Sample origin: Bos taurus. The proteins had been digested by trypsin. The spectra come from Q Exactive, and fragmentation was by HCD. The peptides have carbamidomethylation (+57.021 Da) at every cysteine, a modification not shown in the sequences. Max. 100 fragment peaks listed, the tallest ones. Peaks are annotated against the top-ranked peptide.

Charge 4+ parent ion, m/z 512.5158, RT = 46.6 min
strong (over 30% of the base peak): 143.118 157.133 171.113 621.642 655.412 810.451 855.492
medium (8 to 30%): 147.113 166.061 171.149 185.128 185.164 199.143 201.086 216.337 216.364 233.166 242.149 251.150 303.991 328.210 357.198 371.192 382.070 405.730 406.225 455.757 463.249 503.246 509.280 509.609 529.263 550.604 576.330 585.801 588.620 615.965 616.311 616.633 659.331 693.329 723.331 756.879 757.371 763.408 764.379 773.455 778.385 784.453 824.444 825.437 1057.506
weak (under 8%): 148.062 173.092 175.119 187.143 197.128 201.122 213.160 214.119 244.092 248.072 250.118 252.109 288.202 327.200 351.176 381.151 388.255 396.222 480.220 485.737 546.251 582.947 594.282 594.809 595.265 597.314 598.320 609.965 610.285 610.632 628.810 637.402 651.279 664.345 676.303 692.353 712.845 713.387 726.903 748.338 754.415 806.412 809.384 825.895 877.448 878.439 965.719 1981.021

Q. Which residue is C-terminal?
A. Lysine [K].

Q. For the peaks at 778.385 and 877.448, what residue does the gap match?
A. Delta = 99.063; match: valine (V) (residue mass 99.068).

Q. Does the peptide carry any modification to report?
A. Modifications to report: none.

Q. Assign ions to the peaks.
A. 147.113 -> y1 +K; 406.225 -> y4 +AST; 463.249 -> y5 +G; 576.330 -> y6 +L; 713.387 -> y7 +H; 357.198 -> y7++; 810.451 -> y8 +P; 405.730 -> y8++; 485.737 -> y9++ +C; 1057.506 -> y10 +S; 529.263 -> y10++; 585.801 -> y11++ +I; 692.353 -> y13++ +NV; 756.879 -> y14++ +E; 550.604 -> y15+++ +H; 588.620 -> y16+++ +N; 621.642 -> y17+++ +V; 659.331 -> y18+++ +L; 185.128 -> b2 +AL; 664.345 -> b6; 778.385 -> b7 +N; 877.448 -> b8 +V; 157.133 -> a2; 327.200 -> int(LVN); 351.176 -> int(VNH); 381.151 -> int(NHE); 480.220 -> int(VNHE)

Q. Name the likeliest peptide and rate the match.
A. ALVNHENVISCPHLGASTK, 99%
Probable second peptide in the scan: AVAEPGIQLK (2+), giving 171.113 -> b2; 242.149 -> b3; 371.192 -> b4; 388.255 -> y3; 655.412 -> y6; 784.453 -> y7; 855.492 -> y8